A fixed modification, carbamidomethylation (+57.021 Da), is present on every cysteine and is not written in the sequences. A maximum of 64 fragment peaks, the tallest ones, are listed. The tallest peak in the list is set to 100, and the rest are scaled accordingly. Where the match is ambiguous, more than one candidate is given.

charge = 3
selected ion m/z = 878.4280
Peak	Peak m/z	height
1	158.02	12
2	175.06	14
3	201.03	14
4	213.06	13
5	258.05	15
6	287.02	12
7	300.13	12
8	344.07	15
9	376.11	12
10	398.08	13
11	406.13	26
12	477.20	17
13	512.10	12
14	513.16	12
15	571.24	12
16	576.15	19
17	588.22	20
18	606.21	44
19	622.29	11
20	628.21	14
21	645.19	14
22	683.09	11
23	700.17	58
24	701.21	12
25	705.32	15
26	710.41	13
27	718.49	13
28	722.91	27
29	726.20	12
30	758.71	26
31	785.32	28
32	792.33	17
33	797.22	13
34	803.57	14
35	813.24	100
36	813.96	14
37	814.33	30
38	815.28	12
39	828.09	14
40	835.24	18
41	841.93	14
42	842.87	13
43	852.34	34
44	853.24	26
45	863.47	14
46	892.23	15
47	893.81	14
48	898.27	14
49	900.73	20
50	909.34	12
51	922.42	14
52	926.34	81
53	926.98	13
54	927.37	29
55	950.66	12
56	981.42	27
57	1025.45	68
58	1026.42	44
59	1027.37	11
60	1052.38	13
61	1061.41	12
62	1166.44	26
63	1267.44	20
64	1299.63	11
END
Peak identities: y2-NH3 or b4++ (258.05); y3 (406.13); y4 (477.20); b9++ (513.16); b5 (571.24); y5-H2O (588.22); y5 (606.21); b6 (700.17); b6 13C (701.21); y6 (705.32); b7 (813.24); y7 (852.34); b8-NH3 (909.34); b8 (926.34); y8 (981.42); b9 (1025.45); b9 13C (1026.42); y9 (1052.38); y10 (1166.44); y11 (1267.44)
Peptide: DFNHGEILVVNQTNAEFVEAMQK
Reliability: almost certain, 99%
Calculated monoisotopic mass: 2632.2592 Da | Error: +1.1 ppm | Share of listed intensity explained: 49% | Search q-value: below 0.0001 | Taxon: Trichodesmium erythraeum | Observed mass: 2632.262 Da | Order not fixed by the main ion series: D1-G5, V10-Q12, M21-K23

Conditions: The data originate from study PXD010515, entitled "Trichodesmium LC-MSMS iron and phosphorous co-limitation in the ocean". The sample was prepared from Trichodesmium erythraeum IMS101. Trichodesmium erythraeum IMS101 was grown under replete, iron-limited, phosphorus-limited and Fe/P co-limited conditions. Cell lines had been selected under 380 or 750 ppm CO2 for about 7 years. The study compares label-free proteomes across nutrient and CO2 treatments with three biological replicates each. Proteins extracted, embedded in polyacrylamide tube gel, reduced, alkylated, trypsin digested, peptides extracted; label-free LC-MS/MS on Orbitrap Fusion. The sample: strain: IMS101. The enzyme used for digestion was trypsin. Instrument | Orbitrap Fusion. Fragment m/z values are accurate only to about 0.5.